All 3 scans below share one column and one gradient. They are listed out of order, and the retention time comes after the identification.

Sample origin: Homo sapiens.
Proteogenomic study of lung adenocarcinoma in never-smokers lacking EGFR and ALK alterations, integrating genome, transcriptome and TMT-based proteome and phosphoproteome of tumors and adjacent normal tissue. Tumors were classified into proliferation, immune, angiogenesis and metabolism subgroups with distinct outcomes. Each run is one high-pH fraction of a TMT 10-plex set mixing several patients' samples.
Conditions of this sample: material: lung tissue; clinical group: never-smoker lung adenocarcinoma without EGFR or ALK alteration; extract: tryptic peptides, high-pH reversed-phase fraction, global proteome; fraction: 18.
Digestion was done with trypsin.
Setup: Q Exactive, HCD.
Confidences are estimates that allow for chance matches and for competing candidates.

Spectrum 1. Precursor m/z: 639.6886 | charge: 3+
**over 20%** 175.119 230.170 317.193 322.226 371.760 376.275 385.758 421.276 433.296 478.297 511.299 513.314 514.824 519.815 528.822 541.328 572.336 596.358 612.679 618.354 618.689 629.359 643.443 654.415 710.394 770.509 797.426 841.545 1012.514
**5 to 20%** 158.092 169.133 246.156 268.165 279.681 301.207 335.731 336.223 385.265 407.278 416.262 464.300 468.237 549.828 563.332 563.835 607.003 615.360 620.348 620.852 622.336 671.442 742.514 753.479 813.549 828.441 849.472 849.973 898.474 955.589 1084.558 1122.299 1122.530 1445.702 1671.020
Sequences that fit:
- [TMT6plex]-RTALVANTSNM[Oxidation]PVAAR, almost certain, 99%
Fragment matches:
513.314 → y5
478.297 → b7^2
797.426 → y8-CH4SO
230.170 → cleaved tag
629.359 → b10^2
175.119 → y1
618.689 → p-CH4SO^3 iso1
654.415 → b4-NH3
421.276 → b6^2
385.758 → b5^2
770.509 → b5
618.354 → p-CH4SO^3
710.394 → y7-CH4SO
528.822 → b8^2
317.193 → y3
519.815 → b8-H2O^2
841.545 → b6
1012.514 → y10-CH4SO
572.336 → b9^2
541.328 → b3-NH3
643.443 → a4
336.223 → b4^2
898.474 → y9-CH4SO
279.681 → b3^2
620.852 → b10-NH3^2
671.442 → b4
742.514 → a5
955.589 → b7
563.332 → b9-H2O^2
753.479 → b5-NH3
158.092 → y1-NH3
246.156 → y2
813.549 → a6
620.348 → b10-H2O^2
268.165 → internal PVA
416.262 → y4
RT (min): 93.9

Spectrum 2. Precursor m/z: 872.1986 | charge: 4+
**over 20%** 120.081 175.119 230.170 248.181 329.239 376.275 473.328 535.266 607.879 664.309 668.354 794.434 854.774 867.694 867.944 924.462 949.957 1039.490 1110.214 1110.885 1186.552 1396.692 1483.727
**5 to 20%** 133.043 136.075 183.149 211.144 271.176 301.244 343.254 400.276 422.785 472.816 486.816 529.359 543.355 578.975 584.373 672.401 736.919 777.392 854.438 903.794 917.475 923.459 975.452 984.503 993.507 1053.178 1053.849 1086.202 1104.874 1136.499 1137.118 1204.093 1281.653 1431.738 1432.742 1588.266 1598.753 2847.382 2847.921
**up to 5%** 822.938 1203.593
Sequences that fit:
- [TMT6plex]-VASK[TMT6plex]QLEEEDGSRDSPLFDFIESC[Carbamidomethyl]LR, almost certain, 99%
Fragment matches:
230.170 → cleaved tag
924.462 → y7
949.957 → y16^2
794.434 → b10^2
854.774 → b19^3
535.266 → y4
120.081 → immonium F
175.119 → y1
1039.490 → y8
1396.692 → y11
867.694 → p-H2O^4
668.354 → b14^3
607.879 → b7^2
329.239 → b1
867.944 → p-NH3^4
664.309 → y5
1186.552 → y9
1483.727 → y12
301.244 → a1
486.816 → b5^2
672.401 → b8^2
1053.178 → y25^3
984.503 → b22^3
1281.653 → b19^2
993.507 → b14-NH3^2
903.794 → b20^3
543.355 → b6^2
736.919 → b9^2
777.392 → y6
422.785 → b4^2
183.149 → internal PL-CO
271.176 → y2-NH3
400.276 → b2
211.144 → internal PL
1598.753 → y13
133.043 → immonium C(cam)
822.938 → b11^2
RT (min): 170.1

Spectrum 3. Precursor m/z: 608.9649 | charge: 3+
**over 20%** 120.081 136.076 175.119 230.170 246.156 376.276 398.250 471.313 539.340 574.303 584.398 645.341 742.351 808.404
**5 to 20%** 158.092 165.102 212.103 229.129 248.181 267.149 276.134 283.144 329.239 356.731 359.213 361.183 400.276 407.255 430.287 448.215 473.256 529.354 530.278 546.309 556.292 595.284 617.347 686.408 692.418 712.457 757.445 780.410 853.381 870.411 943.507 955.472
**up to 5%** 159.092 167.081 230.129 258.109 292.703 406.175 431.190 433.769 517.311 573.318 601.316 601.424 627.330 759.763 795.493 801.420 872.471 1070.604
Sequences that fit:
- [TMT6plex]-ENTAYFQFFSDAR, almost certain, 99%
Fragment matches:
120.081 → immonium F
645.341 → b4
246.156 → y2
136.076 → immonium Y
808.404 → b5
574.303 → b3
230.170 → cleaved tag
742.351 → y6
175.119 → y1
595.284 → y5
546.309 → a3
473.256 → b2
617.347 → a4
556.292 → b3-H2O
780.410 → a5
359.213 → b1
276.134 → internal FQ
448.215 → y4
853.381 → y7-NH3
229.129 → y2-NH3
870.411 → y7
158.092 → y1-NH3
361.183 → y3
955.472 → b6
627.330 → b4-H2O
431.190 → y4-NH3
Looks chimeric with: [TMT6plex]-VAALQTAADAFYK[TMT6plex] (3+, m/z 609.68): y1 376.276, b2 400.276, b3 471.313, y2 539.340, b4 584.398, y3 686.408, b5 712.457, y4 757.445, y5 872.471, y6 943.507, b9 1070.604
RT (min): 164.3